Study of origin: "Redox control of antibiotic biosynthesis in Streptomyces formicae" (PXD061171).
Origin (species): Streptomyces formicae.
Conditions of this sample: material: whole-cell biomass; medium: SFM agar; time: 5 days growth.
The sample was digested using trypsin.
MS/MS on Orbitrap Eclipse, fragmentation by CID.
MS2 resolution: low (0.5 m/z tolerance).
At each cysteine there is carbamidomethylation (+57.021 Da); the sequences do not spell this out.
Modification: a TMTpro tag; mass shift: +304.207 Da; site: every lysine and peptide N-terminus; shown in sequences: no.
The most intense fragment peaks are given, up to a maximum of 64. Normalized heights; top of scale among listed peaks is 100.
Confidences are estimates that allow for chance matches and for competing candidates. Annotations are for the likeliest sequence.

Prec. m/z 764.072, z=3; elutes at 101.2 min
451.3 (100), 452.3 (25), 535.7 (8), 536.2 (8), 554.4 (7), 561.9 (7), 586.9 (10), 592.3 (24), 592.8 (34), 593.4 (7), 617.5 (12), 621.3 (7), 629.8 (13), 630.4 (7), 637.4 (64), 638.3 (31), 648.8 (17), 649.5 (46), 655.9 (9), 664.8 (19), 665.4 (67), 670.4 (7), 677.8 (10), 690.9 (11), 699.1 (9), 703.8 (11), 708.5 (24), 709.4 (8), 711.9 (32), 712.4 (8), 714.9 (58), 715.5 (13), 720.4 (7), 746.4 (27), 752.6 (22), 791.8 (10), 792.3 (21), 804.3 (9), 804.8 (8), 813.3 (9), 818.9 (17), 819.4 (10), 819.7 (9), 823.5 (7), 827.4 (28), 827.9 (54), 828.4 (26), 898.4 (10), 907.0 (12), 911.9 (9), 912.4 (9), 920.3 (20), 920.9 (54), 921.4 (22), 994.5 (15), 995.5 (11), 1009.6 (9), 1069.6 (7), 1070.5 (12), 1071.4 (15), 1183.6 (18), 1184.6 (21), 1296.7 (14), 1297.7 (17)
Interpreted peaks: y1 +K 451.3, y2 +W 637.4, y3 +A 708.5, y4 +D 823.5, y6 +GN 994.5, y7^2+ +L 554.4, y9^2+ +WL 703.8, b6 1070.5, b7 +L 1183.6, b7^2+ 592.8, b8 +L 1296.7, b8^2+ 648.8, b9^2+ +G 677.8, b11^2+ +ND 792.3, b12^2+ +A 827.9, b13^2+ +W 920.9, y1 isotope 452.3, y2 isotope 638.3, y3 isotope 709.4, y6 isotope 995.5
Proposed sequence: TESFDWLLGNDAWK (prob. 0.99)
Modifications: only the fixed ones
Calculated mass: 2289.1927 Da
Share of listed intensity explained: 43%
Cleavages seen: 9 of 13
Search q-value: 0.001
Precursor neutral mass: 2289.194 Da